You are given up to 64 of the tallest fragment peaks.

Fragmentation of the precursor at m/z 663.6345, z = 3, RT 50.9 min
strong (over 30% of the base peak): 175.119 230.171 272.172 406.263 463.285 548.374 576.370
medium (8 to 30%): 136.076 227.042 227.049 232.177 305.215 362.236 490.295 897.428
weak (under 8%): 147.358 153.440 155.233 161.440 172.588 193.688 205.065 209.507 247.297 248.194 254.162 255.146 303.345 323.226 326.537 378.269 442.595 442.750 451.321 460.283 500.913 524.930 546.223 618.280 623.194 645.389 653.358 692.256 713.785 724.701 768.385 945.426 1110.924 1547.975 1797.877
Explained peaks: 175.119 (y1 +R) | 272.172 (y2 +P) | 945.426 (y9) | 362.236 (b1 +[TMTpro]-G) | 490.295 (b2 +Q) | 653.358 (b3 +Y) | 768.385 (b4 +D) | 897.428 (b5 +E) | 254.162 (y2-18) | 255.146 (y2-17) | 136.076 (Y immonium) | 305.215 (intact tag)
Proposed sequence: [TMTpro]-GQYDEM[Oxidation]GESVADDPR (prob. 99%)
Chemical formula: C75[13C]7H126N20[15N]2O33S; Calculated mass: 1987.8754 Da; Bonds covered: 8 of 14; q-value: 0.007; Protein match: Protein piccolo (Pclo, Q9JKS6); Taxon: Rattus norvegicus

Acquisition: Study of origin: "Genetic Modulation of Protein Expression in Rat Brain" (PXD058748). Sample species: Rattus norvegicus. Conditions of this sample: material: whole brain. Digestion enzyme: trypsin. Fragmentation by HCD; spectra measured on Orbitrap Fusion.